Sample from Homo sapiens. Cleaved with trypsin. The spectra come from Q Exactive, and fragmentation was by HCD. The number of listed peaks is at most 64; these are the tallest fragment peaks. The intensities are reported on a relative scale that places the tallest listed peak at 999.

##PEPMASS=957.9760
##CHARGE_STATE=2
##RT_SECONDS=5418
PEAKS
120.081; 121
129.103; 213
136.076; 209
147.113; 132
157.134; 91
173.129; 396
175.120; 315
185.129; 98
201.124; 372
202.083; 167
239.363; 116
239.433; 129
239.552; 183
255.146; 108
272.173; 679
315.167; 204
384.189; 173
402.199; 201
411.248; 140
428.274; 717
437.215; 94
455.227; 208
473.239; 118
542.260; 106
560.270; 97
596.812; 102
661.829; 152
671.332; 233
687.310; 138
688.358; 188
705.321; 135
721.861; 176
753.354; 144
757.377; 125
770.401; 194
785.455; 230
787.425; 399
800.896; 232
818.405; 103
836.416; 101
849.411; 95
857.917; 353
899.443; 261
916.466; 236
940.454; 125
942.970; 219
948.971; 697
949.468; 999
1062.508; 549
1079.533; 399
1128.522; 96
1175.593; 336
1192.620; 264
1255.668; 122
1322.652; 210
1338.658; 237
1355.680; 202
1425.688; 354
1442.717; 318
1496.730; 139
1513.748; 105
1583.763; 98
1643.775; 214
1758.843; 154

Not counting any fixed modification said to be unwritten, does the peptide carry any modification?
No, none to report.

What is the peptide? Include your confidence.
SLNSASYLYEVMERPR
Conf.: confident, 99%
Not ruled out: none

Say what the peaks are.
imm Y 136.08, a2 173.13, y1 175.12, b2 201.12, internal NS 202.08, y2-NH3 255.15, y2 272.17, b3 315.17, b4-H2O 384.19, b4 402.20, y3-NH3 411.25, y3 428.27, b5-H2O 455.23, b5 473.24, b6-H2O 542.26, b6 560.27, y9 2+ 596.81, y5-NH3 671.33, y5 688.36, b7-H2O 705.32, y11 2+ 721.86, y12 2+ 757.38, y6-NH3 770.40, y6 787.43, y13 2+ 800.90, b8-H2O 818.41, b8 836.42, y14-NH3 2+ 849.41, y14 2+ 857.92, y7-NH3 899.44, y7 916.47, prec-H2O 2+ 948.97, prec-NH3 2+ 949.47, y8-NH3 1062.51, y8 1079.53, b10 1128.52, y9-NH3 1175.59, y9 1192.62, y10-NH3 1338.66, y10 1355.68, y11-NH3 1425.69, y11 1442.72, y12-NH3 1496.73, y12 1513.75, y13-NH3 1583.76, b14 1643.78